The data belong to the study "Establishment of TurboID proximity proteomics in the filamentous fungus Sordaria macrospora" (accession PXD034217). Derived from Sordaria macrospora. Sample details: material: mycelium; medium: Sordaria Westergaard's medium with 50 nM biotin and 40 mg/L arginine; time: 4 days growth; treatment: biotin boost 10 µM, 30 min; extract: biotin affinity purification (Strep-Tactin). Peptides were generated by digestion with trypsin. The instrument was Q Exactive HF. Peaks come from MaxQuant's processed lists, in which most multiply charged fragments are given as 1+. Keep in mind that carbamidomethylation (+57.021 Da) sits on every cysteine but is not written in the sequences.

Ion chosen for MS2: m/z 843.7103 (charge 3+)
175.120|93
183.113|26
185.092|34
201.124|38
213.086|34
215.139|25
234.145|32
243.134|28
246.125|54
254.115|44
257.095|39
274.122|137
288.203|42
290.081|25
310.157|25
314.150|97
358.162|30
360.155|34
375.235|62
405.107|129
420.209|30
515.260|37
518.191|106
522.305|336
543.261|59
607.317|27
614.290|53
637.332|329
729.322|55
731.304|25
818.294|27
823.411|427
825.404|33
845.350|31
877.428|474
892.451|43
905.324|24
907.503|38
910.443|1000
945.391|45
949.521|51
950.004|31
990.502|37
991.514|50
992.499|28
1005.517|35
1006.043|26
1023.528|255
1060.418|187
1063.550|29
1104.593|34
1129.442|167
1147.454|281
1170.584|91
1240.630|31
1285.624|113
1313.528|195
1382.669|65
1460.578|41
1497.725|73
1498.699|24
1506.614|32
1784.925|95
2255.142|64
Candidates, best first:
  IEYHADDTDSPS(fo)FLSWDFSLR (90%)
Modified residues: formylation on S12
Formula: C114H157N27O39
Calculated monoisotopic mass: 2528.1132 Da
Bond coverage: 17 of 20
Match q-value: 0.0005
Source protein: Biotin carboxylase (SMACR_09567, A0A8S8ZG96)
Residues: 1112-1132
Taxon: Sordaria macrospora
Neutral mass: 2528.109 Da
Order taken from the database: I1-E2, Y3-H4, D7-T8
Annotation: 910.443 (y(7)), 823.411 (y(6)), 522.305 (y(4)), 637.332 (y(5)), 1147.454 (b(10)), 1023.528 (y(8)), 1060.418 (b(9)), 1129.442 (b(10)-H2O), 1285.624 (y(10)), 175.120 (y(1)), 1170.584 (y(9)), 1382.669 (y(11)), 375.235 (y(3)), 543.261 (b(4)), 729.322 (b(6)), 614.290 (b(5)), 945.391 (b(8)), 288.203 (y(2)), 201.124 (internal LS), 515.260 (a(4)), 1005.517 (y(8)-H2O), 213.086 (internal PS(fo)), 360.155 (internal PS(fo)F), 185.092 (internal SP), 1506.614 (b(13)), 243.134 (b(2)), 183.113 (internal LS-H2O), 215.139 (a(2))